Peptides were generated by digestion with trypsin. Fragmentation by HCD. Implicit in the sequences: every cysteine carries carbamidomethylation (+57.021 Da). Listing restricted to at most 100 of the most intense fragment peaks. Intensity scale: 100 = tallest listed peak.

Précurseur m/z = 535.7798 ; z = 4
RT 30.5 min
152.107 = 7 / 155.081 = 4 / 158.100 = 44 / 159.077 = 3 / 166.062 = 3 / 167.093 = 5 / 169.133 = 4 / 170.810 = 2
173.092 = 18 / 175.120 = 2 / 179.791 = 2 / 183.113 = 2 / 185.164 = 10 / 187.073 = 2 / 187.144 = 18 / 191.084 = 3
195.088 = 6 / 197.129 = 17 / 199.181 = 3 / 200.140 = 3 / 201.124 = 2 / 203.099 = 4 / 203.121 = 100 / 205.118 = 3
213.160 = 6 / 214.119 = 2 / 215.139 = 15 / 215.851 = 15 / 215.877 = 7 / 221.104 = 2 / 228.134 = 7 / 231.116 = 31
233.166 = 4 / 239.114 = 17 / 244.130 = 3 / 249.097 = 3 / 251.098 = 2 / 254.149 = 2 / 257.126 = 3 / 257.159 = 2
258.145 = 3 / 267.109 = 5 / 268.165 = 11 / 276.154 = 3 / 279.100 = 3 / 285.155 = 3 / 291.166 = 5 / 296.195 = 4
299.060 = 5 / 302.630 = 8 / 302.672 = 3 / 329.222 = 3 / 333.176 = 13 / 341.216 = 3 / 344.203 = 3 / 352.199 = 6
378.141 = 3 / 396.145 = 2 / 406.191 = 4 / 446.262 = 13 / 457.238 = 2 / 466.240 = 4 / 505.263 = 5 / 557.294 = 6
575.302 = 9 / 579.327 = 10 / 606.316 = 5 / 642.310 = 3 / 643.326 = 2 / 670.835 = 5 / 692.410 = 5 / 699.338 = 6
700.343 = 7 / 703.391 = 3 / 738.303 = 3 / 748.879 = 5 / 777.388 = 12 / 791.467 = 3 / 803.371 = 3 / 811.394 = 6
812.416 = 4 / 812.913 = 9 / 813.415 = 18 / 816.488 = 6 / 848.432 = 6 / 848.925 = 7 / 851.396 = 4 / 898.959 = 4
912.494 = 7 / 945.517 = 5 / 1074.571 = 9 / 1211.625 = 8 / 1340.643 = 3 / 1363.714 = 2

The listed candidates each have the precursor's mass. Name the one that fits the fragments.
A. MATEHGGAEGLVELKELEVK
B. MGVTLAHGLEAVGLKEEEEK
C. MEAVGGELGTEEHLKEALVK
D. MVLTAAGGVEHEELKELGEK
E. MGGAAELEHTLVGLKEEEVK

It's D: MVLTAAGGVEHEELKELGEK. Matched fragment ions of the b and y series: 0 for A, 3 for B, 0 for C, 21 for D and 2 for E.

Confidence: 99%
Assigned peaks: y3++ (167.093), a2 (203.121), int. GGV (214.119), b2 (231.116), int. TAA (244.130), int. AAGG (257.126), y2-H2O (258.145), y2 (276.154), int. AGGV (285.155), y3 (333.176), b3 (344.203), y6++ (352.199), y4 (446.262), y5-H2O (557.294), y5 (575.302), y10++ (606.316), y11++ (670.835), y6 (703.391), y13++ (748.879), y14++ (777.388), y15++ (812.913), y15++ iso1 (813.415), y7 (816.488), y16++ (848.432), y17++ (898.959), y8 (945.517), y9 (1074.571), y10 (1211.625), y11 (1340.643)
Likely interfering peptide: THINLIVIGHVDSGK, charge 3, m/z 534.97; its peaks: b2 (239.114), y3 (291.166), y4 (406.191), b4 (466.240), y5 (505.263), b5 (579.327), b6 (692.410), y7 (699.338)